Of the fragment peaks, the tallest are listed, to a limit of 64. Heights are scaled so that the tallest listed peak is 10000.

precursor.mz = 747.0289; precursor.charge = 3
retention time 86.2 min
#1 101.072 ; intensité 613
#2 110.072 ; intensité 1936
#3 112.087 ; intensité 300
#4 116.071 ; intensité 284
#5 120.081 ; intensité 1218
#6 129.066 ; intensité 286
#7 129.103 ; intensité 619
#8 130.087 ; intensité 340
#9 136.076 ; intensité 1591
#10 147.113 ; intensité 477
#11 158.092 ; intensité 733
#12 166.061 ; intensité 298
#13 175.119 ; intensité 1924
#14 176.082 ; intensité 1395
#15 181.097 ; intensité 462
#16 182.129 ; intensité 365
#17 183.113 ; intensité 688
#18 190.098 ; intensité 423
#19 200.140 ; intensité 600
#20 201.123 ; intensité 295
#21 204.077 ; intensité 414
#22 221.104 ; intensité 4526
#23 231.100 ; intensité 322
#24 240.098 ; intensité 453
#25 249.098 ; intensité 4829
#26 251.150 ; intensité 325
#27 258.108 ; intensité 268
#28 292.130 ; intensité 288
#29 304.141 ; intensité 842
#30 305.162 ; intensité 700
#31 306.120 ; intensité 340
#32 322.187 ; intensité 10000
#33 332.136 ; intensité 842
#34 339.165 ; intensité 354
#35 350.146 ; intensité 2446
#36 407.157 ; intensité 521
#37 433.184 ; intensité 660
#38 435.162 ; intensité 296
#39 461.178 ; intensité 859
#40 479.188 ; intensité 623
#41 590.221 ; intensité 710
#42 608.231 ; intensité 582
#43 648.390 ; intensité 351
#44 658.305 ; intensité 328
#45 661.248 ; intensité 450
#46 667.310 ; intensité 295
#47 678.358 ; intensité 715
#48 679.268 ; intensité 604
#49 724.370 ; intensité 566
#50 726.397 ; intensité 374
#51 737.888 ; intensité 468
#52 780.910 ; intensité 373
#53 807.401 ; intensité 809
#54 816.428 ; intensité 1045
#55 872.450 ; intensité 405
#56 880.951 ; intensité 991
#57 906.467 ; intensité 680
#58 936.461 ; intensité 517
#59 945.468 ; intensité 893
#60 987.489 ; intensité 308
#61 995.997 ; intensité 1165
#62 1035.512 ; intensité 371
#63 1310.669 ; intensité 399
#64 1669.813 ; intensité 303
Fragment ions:
y1 +R	175.119
y2 +F	322.187
y5 +QLD	678.358
y6 +E	807.401
y7 +V	906.467
y8 +E	1035.512
y11(2+) +RQQ	724.370
y12(2+) +I	780.910
y13(2+) +A	816.428
y14(2+) +E	880.951
y15(2+) +E	945.468
y16(2+) +T	995.997
b2 +[Gln->pyro-Glu]-QH	249.098
b3 +T	350.146
b4 +E	479.188
b4(2+)	240.098
b5 +E	608.231
b6 +A	679.268
b11(2+)	667.310
y1-17	158.092
y2-17	305.162
y15-18(2+)	936.461
y16-17(2+)	987.489
b3-18	332.136
b4-18	461.178
b5-18	590.221
b11-18(2+)	658.305
a2	221.104
int QE	258.108
imm. Q	101.072
imm. H	110.072
imm. R-17	112.087
imm. F	120.081
Best candidate: [Gln->pyro-Glu]-QHTEEAIRQQEVEQLDFR 0.99
Mods: cyclisation to pyroglutamate on the N-terminus
Elemental formula: C95H147N29O34
Share of listed intensity explained: 74%
Bond coverage: 12 of 17
From protein: Myosin light chain kinase, smooth muscle (MYLK, Q15746)
Position in protein: 881-898
Organism: Homo sapiens
Measured neutral mass: 2238.065 Da
Order taken from the database: Q1-H2, R8-Q10, Q14-D16

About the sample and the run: Taxon: Homo sapiens. The sample: material: fibroblast cells; treatment: interleukin 1-beta; extract: nuclear protein fraction; method: data-dependent LC-MS/MS, Q Exactive, label-free. Digestion of the proteins employed trypsin. Dissociation method: HCD.